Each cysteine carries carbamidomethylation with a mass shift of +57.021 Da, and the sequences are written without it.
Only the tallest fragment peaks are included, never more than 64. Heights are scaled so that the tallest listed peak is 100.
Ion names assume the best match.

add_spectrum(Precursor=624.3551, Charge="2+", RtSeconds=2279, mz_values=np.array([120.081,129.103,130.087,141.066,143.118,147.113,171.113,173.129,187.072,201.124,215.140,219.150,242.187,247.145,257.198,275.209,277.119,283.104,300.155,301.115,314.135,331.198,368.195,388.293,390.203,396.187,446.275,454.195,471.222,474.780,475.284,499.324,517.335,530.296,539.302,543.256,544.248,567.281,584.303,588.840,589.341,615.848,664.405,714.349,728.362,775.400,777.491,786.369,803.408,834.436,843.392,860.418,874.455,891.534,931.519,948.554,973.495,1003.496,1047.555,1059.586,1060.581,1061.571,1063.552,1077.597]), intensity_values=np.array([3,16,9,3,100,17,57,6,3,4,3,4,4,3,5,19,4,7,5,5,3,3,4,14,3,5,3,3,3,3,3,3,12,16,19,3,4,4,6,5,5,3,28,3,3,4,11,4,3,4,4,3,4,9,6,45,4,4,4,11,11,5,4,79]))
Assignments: y1 +K 147.113, y2 +K 275.209, y3 +I 388.293, y4 +E 517.335, y5 +F 664.405, y6 +L 777.491, y7 +N 891.534, y8 +G 948.554, y8²⁺ 474.780, y9 +E 1077.597, y9²⁺ 539.302, y10²⁺ +V 588.840, b2 +AV 171.113, b3 +E 300.155, b5 +GN 471.222, b6 +L 584.303, b8 +FE 860.418, b9 +I 973.495, y1-H2O 129.103, y1-NH3 130.087, y2-H2O 257.198, y4-H2O 499.324, y8-NH3 931.519, y9-H2O 1059.586, y9-H2O²⁺ 530.296, b5-NH3 454.195, b6-NH3 567.281, b7-NH3 714.349, b8-NH3 843.392, a2 143.118, precursor-NH3²⁺ 615.848, int(EG) 187.072, int(IK) 242.187, int(FE) 277.119, int(EGN-H2O) 283.104, int(EGN) 301.115, int(LFE) 390.203, immonium F 120.081, y10²⁺ M+1 589.341, y9-H2O M+1 1060.581
Call: AVEGNLFEIKK
Reliability: 0.99
Could also be: none in contention
Mods: none
Calculated monoisotopic mass: 1246.6921 Da
Mass error: +2.8 ppm
Share of listed intensity explained: 86%
Bonds covered: 10 of 10
Measured neutral mass: 1246.696 Da
Order not fixed by the main ion series: none

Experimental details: The sample was prepared from Homo sapiens. Fragmentation type: HCD.